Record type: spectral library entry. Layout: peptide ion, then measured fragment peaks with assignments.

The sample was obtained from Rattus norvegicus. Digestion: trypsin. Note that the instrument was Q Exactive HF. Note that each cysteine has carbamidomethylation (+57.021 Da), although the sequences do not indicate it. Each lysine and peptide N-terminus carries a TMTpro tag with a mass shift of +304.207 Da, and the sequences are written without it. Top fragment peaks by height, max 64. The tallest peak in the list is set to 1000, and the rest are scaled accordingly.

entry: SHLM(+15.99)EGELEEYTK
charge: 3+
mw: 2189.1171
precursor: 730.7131
mass: [110.071, 136.076, 175.119, 230.170, 233.128, 233.180, 305.214, 323.225, 388.288, 392.246, 404.282, 451.320, 501.310, 529.305, 552.368, 607.420, 614.394, 642.389, 715.431, 725.427, 789.424, 826.463, 844.473, 854.469, 890.472, 891.555, 911.490, 918.467, 924.583, 955.506, 973.516, 975.488, 1012.539, 1021.582, 1040.533, 1076.536, 1086.520, 1086.601, 1093.583, 1104.531, 1153.617, 1217.615, 1282.661, 1346.658, 1411.702, 1460.807, 1475.700, 1572.792, 1687.819, 1713.870, 1858.030, 1928.961, 1947.030, 1965.057, 1984.959, 1986.968, 2012.945, 2017.158, 2029.002, 2030.964, 2125.186, 2146.099, 2171.071, 2189.115]
RelativeIntensity: [81, 103, 64, 109, 72, 60, 117, 80, 62, 87, 49, 411, 135, 535, 500, 48, 74, 448, 416, 143, 377, 91, 300, 124, 60, 65, 150, 254, 67, 81, 217, 386, 137, 69, 412, 273, 53, 111, 74, 1000, 127, 241, 128, 169, 68, 83, 98, 72, 52, 61, 124, 74, 50, 237, 49, 141, 151, 81, 63, 92, 125, 109, 98, 93]
ion: ["immonium H", "immonium Y", null, null, null, null, "tag ion", null, null, "b1", null, "y1", "a2", "b2", "y2", null, "a3", "b3", "y3", "b4-CH4SO", "b4", "y4-H2O", "y4", "b5-CH4SO", "a5", null, "b6-CH4SO", "b5", null, "y5-H2O", "y5", "b6", null, null, "b7-CH4SO", "a7", "b7-H2O", "y6", null, "b7", "b8-CH4SO", "b8", "b9-CH4SO", "b9", "b10-CH4SO", null, "b10", null, null, null, null, null, null, null, null, null, null, null, null, null, null, null, null, null]
Estimated confidence: 0.99

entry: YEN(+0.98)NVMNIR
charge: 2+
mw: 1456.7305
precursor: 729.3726
mass: [110.071, 115.050, 120.081, 136.076, 158.092, 175.119, 200.139, 230.170, 232.177, 233.180, 246.090, 271.176, 288.203, 305.214, 323.225, 329.146, 385.219, 388.288, 402.246, 434.257, 440.283, 451.320, 458.192, 468.277, 516.260, 533.286, 597.320, 632.355, 651.436, 697.430, 712.347, 740.338, 746.398, 747.300, 751.309, 765.321, 765.376, 779.357, 826.390, 844.398, 861.424, 878.459, 897.464, 925.458, 990.466, 1006.497, 1056.499, 1122.482, 1153.527, 1170.540, 1207.539, 1210.549, 1225.561, 1228.572, 1279.575, 1282.585, 1296.596, 1300.609, 1327.601, 1342.783, 1457.734, 1457.814, 1502.813, 2025.057]
RelativeIntensity: [48, 16, 19, 32, 23, 153, 21, 62, 22, 39, 18, 24, 31, 60, 35, 15, 45, 21, 20, 24, 30, 64, 14, 49, 16, 32, 35, 26, 14, 17, 114, 13, 466, 16, 14, 13, 18, 16, 201, 21, 105, 16, 38, 137, 64, 17, 49, 17, 43, 52, 21, 18, 55, 44, 158, 213, 946, 1000, 154, 16, 874, 82, 18, 42]
ion: [null, null, null, "immonium Y", "y1-NH3", "y1", null, null, null, null, null, "y2-NH3", "y2", "tag ion", null, "internal N(+0.98)NV", "y3-NH3", null, "y3", null, "a1", null, null, "b1", "y4-NH3", "y4", "b2", "y5", null, null, "b3", null, "y6", null, null, null, null, null, "b4", "y7-NH3", "y7", null, "a5", "b5", "y8", null, "b6", null, null, "b7", null, null, null, null, null, null, null, null, null, null, "precursor", null, null, null]
Estimated confidence: 0.99

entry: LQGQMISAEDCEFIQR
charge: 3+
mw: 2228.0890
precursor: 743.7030
mass: [110.071, 120.081, 158.092, 159.076, 169.061, 175.119, 183.113, 186.087, 201.087, 201.123, 217.137, 286.151, 288.119, 290.080, 297.119, 303.177, 305.214, 314.153, 323.225, 387.097, 390.303, 403.145, 405.107, 416.261, 418.298, 435.325, 437.148, 451.320, 518.362, 546.357, 552.175, 563.330, 603.378, 620.404, 692.219, 692.372, 703.442, 714.410, 730.434, 731.436, 818.490, 834.482, 835.377, 845.451, 852.402, 862.476, 947.567, 950.405, 967.429, 975.561, 1009.562, 1044.583, 1062.593, 1078.460, 1096.472, 1146.621, 1149.492, 1167.508, 1217.658, 1236.526, 1254.541, 1349.613, 1367.625, 1498.666]
RelativeIntensity: [38, 22, 15, 42, 25, 132, 24, 115, 20, 22, 41, 39, 15, 27, 32, 102, 37, 18, 23, 19, 32, 17, 34, 77, 259, 28, 23, 19, 28, 361, 19, 148, 201, 155, 16, 85, 112, 24, 26, 1000, 17, 83, 16, 30, 298, 605, 17, 19, 286, 105, 19, 22, 53, 63, 267, 24, 15, 217, 19, 67, 639, 16, 122, 38]
ion: [null, "immonium F", "y1-NH3", "internal SA", null, "y1", "internal IS-H2O", "internal QG", "internal AE", "internal IS", null, "y2-NH3", "internal SAE", "internal CE", null, "y2", "tag ion", null, null, "internal EDC-H2O", "a1", "internal SAED", "internal EDC", "y3", "b1", null, "internal CEF", null, "a2", "b2", "internal DCEF", "y4", "b3", null, null, "y5", "a4", "b4-NH3", null, "b4", null, "a5", "y6-NH3", "b5-NH3", "y6", "b5", "a6", "y7-NH3", "y7", "b6", null, "b7-H2O", "b7", "y8-H2O", "y8", null, "y9-H2O", "y9", null, "y10-H2O", "y10", "y11-H2O", "y11", "y12"]
Estimated confidence: 0.99